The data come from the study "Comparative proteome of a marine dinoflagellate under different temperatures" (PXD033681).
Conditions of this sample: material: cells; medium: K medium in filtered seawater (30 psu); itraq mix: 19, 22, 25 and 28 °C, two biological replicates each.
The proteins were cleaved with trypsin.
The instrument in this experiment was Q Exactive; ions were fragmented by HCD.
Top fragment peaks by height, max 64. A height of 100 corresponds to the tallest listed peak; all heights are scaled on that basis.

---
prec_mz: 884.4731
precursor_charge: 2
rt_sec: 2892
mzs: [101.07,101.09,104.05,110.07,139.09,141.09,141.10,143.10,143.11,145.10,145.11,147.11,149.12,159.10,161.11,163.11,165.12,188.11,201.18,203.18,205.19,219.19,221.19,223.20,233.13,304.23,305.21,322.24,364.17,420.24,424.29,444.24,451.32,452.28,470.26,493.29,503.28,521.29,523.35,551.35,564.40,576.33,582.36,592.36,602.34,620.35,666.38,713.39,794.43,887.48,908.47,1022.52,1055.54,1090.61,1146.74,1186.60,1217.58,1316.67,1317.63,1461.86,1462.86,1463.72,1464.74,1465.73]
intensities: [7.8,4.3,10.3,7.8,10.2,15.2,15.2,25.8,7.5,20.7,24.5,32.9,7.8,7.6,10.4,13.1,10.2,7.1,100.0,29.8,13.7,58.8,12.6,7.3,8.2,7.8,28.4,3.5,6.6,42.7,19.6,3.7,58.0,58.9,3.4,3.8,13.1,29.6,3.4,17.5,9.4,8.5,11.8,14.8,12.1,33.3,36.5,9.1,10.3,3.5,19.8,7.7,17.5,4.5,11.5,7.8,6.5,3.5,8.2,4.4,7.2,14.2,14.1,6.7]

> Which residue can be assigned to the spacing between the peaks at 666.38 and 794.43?
Here the gap is 128.05, a match for glutamine (Q) with its residue mass of 128.06.

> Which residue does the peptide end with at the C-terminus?
K, lysine.

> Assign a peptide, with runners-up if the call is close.
#1 (itraq8)-FVDQNFMMK(itraq8) [0.99]

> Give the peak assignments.
imm(Q) at 101.07, imm(M) at 104.05, cleaved tag at 305.21, a1 at 424.29, y1 at 451.32, b1 at 452.28, a2 at 523.35, b2 at 551.35, y2 at 582.36, b3 at 666.38, y3 at 713.39, b4 at 794.43, b5 at 908.47, b6 at 1055.54, b7 at 1186.60, y7 at 1217.58, y8 at 1316.67, b8 at 1317.63

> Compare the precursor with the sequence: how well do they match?
Error +0.4 ppm vs. calculated m/z 884.4727.

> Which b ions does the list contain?
b1, b2, b3, b4, b5, b6, b7 and b8.

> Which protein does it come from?
Protein kinase domain-containing protein (PCOR1329_LOCUS17059, A0ABN9R574, Prorocentrum cordatum), residues 175 to 183; it is shared, with other genes numbering 1.